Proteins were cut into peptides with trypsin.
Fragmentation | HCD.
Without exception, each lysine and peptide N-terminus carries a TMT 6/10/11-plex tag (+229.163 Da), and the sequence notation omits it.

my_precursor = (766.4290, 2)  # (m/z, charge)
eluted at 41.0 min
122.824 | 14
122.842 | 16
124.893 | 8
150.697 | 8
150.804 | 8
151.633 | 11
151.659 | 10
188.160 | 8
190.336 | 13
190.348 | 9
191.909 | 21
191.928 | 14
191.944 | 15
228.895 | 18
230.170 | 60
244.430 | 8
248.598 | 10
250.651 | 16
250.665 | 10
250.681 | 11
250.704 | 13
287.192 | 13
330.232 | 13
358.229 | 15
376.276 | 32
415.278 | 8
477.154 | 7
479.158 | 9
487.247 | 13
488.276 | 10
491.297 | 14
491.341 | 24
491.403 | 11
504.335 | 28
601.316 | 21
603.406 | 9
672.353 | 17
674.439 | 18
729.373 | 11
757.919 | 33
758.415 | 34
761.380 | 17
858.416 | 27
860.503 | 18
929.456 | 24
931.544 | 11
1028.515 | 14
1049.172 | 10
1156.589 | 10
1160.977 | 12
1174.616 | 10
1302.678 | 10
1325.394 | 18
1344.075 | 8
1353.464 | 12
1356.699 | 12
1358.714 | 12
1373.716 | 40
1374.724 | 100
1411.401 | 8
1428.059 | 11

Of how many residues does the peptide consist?
11 amino acid residues.

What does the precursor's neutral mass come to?
From (m/z − 1.00728) × 2 we get 1530.843 Da.

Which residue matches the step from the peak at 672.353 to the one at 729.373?
The residue mass of glycine (G) is 57.021, which matches the gap of 57.020.

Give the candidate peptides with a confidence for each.
GAENAGEAVQK
Estimated confidence: 99%

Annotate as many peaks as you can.
230.17 (intact tag), 287.19 (b_1), 330.23 (a_2), 358.23 (b_2), 376.28 (y_1), 504.34 (y_2), 601.32 (b_4), 603.41 (y_3), 672.35 (b_5), 674.44 (y_4), 729.37 (b_6), 757.92 (precursor-NH3 2+), 758.42 (precursor-NH3 2+ iso1), 858.42 (b_7), 860.50 (y_6), 929.46 (b_8), 931.54 (y_7), 1028.52 (b_9), 1156.59 (b_10), 1174.62 (y_9)

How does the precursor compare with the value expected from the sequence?
Theoretical m/z 766.4277; mass error +1.7 ppm.

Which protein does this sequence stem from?
Pyruvate oxidase (HWN39_09815, A0A7Y7QGR5), residues 212 to 222 (other genes whose proteins hold it: 2).